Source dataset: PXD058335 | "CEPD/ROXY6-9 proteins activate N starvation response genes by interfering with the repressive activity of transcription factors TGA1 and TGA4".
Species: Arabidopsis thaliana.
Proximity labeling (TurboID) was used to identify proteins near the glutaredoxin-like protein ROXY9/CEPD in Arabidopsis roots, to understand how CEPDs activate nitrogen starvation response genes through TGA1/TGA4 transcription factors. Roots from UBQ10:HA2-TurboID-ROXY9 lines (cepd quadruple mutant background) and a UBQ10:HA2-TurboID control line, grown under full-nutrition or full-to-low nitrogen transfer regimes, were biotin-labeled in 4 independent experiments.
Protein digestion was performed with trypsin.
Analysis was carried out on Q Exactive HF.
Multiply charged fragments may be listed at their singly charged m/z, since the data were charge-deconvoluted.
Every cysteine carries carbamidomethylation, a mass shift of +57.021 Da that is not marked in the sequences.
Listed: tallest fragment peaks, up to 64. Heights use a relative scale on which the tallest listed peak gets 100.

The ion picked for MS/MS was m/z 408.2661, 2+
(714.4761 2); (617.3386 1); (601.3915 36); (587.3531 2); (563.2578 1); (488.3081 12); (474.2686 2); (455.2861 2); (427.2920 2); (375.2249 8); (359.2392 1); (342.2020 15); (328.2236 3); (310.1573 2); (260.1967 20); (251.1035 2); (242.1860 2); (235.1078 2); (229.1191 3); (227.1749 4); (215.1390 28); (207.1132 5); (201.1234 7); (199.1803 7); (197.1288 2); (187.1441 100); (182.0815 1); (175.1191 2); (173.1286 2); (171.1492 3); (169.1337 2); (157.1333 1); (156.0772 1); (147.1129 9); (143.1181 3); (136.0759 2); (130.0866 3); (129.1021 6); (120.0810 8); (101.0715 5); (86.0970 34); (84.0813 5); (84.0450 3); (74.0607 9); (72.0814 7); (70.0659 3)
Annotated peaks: a1 (74.0607), K-NH3 immonium (84.0813), L/I immonium (86.0970), y1-H2O (129.1021), y1-NH3 (130.0866), y1 (147.1129), a2 (187.1441), b2-H2O (197.1288), internal LL-CO (199.1803), internal LD-CO (201.1234), b2 (215.1390), internal LL (227.1749), internal LD (229.1191), y2-H2O (242.1860), y2 (260.1967), b3 (328.2236), internal LLD (342.2020), y3 (375.2249), internal LLLD (455.2861), y4 (488.3081), y5 (601.3915), y6 (714.4761)
Match: TLLLDLK
Match confidence: almost certain, 98%
PTMs: none; Elemental formula: C38H70N8O11; Theoretical neutral mass: 814.5164 Da; Intensity explained: 83%; Residues the ladder does not order: none